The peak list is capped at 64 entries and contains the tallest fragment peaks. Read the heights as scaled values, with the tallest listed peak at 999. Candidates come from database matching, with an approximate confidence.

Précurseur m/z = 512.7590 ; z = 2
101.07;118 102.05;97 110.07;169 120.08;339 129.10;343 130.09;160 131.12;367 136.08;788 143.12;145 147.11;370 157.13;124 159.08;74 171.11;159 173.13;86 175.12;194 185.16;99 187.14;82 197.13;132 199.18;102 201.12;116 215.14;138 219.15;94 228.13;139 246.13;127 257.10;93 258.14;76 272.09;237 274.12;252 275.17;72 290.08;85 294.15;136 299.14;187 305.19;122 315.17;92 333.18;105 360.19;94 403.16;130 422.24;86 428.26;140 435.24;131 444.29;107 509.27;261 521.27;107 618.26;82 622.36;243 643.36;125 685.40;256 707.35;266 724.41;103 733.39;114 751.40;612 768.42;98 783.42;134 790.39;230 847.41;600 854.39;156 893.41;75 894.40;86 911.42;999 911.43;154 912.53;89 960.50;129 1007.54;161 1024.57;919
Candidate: LC[Carbamidomethyl]ELSFQK
Assignment confidence: 0.99
Molecular formula: C45H73N11O14S; Precursor mass error: -2.4 ppm; Backbone bonds with an ion: 7 of 7; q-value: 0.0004; Measured neutral mass: 1023.503 Da; Order not fixed by the main ion series: none
Labelled peaks: 101.07 -> Q immonium, 102.05 -> E immonium, 120.08 -> F immonium, 129.10 -> y(1)-H2O+, 130.09 -> y(1)-NH3+, 147.11 -> y(1)+, 246.13 -> a(2)+, 258.14 -> y(2)-NH3+, 274.12 -> b(2)+, 275.17 -> y(2)+, 403.16 -> b(3)+, 422.24 -> y(3)+, 509.27 -> y(4)+, 622.36 -> y(5)+, 733.39 -> y(6)-H2O+, 751.40 -> y(6)+, 893.41 -> y(7)-H2O+, 894.40 -> y(7)-NH3+, 911.43 -> y(7)+

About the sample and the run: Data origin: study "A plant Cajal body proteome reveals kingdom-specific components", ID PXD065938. Origin (species): Nicotiana benthamiana. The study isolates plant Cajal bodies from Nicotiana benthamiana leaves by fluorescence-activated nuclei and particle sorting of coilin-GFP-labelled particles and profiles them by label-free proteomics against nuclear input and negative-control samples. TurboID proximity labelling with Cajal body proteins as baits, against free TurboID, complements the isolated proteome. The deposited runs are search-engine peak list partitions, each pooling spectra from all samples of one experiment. Sample details: material: leaf nuclear fractions and isolated Cajal bodies; extract: fluorescence-activated sorted nuclei and particles, crosslink reversed; method: label-free, Orbitrap Exploris 480, top20 HCD; pooled peak list. Digested with trypsin. Fragments with a clear isotope pattern were recalculated as singly charged ions.